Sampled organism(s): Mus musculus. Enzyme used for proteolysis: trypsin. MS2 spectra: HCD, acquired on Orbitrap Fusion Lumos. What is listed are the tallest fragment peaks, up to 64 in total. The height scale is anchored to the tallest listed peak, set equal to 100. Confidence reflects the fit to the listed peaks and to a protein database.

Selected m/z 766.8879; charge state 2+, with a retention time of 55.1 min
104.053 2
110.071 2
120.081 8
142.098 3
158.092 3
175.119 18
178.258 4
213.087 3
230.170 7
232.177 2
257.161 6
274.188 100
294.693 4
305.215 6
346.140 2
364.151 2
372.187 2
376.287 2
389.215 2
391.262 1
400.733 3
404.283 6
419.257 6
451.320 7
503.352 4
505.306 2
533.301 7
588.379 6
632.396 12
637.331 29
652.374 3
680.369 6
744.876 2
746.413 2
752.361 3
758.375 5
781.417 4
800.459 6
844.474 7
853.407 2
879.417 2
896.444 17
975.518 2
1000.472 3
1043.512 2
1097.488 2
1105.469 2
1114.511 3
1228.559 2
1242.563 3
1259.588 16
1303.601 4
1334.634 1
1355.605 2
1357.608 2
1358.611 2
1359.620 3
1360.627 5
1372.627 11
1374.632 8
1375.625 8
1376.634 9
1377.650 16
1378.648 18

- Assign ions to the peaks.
  y1 175.119, y2 274.188, y3 389.215, y5 637.331, y6 752.361, y7 853.407, y8 1000.472, y9 1114.511, b1 419.257, b2 533.301, b3 680.369, b4 781.417, b5 896.444, b6 1043.512, b8 1259.588, y1-NH3 158.092, y2-NH3 257.161, y3-NH3 372.187, y9-NH3 1097.488, b5-NH3 879.417, b8-NH3 1242.563, a1 391.262, a2 505.306, a3 652.374, prec-NH3^2+ 758.375, FTD-H2O internal 346.140, FTD internal 364.151, Imm-F 120.081, tag ion 305.215

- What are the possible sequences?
    [TMTpro]-NNFTDFTDVR, probability 99%
Probably mixed in: [TMTpro]-VVEPDMSAGFC[Carbamidomethyl]PDHK[TMTpro] (3+, m/z 766.39): y1 451.320, b2 503.352, y2 588.379, b3 632.396, y4 800.459, b5 844.474, b6 975.518